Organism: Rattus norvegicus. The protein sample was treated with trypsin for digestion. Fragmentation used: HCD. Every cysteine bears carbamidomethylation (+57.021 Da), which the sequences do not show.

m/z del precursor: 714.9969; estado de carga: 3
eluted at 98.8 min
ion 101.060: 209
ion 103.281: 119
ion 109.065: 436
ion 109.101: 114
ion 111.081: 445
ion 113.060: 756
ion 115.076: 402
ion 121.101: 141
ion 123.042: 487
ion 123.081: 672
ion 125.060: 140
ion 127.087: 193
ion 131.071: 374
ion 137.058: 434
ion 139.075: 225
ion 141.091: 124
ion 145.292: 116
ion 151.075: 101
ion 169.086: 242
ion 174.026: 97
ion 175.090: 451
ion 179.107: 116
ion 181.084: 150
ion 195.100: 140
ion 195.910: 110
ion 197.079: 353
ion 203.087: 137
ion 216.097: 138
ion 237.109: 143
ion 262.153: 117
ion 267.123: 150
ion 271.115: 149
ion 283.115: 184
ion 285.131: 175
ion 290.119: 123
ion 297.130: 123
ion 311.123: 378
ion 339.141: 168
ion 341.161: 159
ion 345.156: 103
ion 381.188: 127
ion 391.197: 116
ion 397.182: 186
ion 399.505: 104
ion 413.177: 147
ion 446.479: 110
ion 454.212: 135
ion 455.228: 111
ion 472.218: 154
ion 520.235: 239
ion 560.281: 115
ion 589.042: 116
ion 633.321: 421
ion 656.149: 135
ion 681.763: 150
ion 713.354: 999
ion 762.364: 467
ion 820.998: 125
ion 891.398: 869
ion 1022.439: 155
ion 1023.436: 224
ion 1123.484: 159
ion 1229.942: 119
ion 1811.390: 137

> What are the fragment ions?
175.090 a2 | 203.087 b2 | 262.153 y2 | 290.119 b3 | 391.197 y3 | 520.235 y4 | 633.321 y5 | 762.364 y6 | 891.398 y7 | 1022.439 y8 | 1123.484 y9

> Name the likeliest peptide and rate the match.
AMSMASILTNTMEELEESR
Estimated confidence: 0.99

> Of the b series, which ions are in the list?
b2 and b3.